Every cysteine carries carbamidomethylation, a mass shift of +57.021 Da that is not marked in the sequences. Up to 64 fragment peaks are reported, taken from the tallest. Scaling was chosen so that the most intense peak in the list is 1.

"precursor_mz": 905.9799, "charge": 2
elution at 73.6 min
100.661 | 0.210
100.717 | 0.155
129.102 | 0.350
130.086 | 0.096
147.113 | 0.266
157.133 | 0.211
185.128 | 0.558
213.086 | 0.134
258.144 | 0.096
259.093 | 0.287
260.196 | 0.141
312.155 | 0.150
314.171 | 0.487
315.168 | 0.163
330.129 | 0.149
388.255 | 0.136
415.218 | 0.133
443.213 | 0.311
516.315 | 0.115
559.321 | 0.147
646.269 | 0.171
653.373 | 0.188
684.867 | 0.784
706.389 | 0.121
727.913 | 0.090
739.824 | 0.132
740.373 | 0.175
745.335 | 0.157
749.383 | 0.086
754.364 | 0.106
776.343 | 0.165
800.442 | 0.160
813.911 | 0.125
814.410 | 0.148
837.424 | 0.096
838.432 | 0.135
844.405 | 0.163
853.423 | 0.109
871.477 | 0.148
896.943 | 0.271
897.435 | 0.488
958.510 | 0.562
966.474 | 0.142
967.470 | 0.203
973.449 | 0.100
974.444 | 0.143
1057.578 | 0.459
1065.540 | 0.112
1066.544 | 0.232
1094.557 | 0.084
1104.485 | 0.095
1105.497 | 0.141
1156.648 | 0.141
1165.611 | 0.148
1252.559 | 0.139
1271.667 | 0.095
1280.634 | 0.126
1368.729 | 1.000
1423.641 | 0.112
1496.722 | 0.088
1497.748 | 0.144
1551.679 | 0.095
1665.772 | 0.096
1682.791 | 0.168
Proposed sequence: LAEEPDVVSAFHQLQK
Confidence in the match: 0.90
Also possible: none found
Modifications: none; Bonds covered: 13 of 15; Order not fixed by the main ion series: L1-A2, L14-Q15
Peak annotations: 129.102 (y1-H2O), 130.086 (y1-NH3), 147.113 (y1), 157.133 (a2), 185.128 (b2), 213.086 (internal PD), 258.144 (y2-NH3), 259.093 (internal EE), 312.155 (internal PDV), 314.171 (b3), 330.129 (internal AEE), 388.255 (y3), 415.218 (a4), 443.213 (b4), 516.315 (y4), 653.373 (y5), 684.867 (y12++), 749.383 (y13++), 754.364 (b7), 800.442 (y6), 813.911 (y14++), 814.410 (y14++ isotope), 853.423 (b8), 871.477 (y7), 958.510 (y8), 1057.578 (y9), 1156.648 (y10), 1271.667 (y11), 1368.729 (y12)

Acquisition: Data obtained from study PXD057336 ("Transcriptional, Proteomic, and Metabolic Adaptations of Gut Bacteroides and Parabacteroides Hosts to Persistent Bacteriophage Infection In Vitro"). Protease used: trypsin. Acquisition details: instrument Orbitrap Exploris 480, fragmentation HCD.